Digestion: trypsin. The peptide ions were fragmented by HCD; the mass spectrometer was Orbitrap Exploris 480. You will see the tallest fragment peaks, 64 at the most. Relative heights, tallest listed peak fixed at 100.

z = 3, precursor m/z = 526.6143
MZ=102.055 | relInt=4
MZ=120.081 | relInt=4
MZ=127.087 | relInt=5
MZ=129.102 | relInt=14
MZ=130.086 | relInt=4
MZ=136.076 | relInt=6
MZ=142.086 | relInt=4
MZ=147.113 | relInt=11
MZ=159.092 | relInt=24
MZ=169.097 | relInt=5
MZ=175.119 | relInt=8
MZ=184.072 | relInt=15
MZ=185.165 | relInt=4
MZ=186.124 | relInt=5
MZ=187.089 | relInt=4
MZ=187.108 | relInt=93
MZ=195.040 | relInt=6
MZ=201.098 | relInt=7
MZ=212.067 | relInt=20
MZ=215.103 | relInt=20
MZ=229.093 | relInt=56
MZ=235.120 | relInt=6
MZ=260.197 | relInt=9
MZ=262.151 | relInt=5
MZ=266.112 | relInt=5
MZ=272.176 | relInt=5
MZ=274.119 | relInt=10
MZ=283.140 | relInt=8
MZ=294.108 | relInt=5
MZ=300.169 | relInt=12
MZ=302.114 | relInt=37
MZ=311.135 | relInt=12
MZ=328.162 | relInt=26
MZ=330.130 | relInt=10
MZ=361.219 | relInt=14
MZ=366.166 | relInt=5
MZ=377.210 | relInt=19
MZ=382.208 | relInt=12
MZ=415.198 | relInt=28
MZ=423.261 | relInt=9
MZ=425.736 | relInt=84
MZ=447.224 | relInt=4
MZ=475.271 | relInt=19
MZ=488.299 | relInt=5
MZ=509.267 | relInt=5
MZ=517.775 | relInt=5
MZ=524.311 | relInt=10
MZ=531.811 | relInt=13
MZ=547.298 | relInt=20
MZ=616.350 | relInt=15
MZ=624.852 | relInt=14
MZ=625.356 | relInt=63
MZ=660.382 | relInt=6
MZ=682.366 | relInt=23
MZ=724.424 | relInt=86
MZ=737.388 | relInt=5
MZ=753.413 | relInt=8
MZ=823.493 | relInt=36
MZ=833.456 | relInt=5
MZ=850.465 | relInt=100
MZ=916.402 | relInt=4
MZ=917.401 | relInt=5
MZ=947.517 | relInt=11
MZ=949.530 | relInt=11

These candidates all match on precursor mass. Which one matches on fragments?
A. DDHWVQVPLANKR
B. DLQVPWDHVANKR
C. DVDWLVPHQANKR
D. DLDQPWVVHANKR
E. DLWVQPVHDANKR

C
The b and y ion matches total 2 for A, 3 for B, 14 for C, 5 for D and 3 for E.

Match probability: 99%
Annotation: 175.119: y1, 488.299: y4, 616.350: y5, 753.413: y6, 377.210: y6++, 850.465: y7, 425.736: y7++, 949.530: y8, 475.271: y8++, 531.811: y9++, 624.852: y10++, 682.366: y11++, 215.103: b2, 330.130: b3, 300.169: y5-NH3++, 187.108: a2, 235.120: int PH, 274.119: int DW-CO, 302.114: int DW, 415.198: int DWL, 159.092: imm(W)
Likely co-fragmented peptide: NNVVTTYLK [z=2] - 147.113: y1, 229.093: b2, 260.197: y2, 328.162: b3, 423.261: y3, 524.311: y4, 625.356: y5, 724.424: y6, 823.493: y7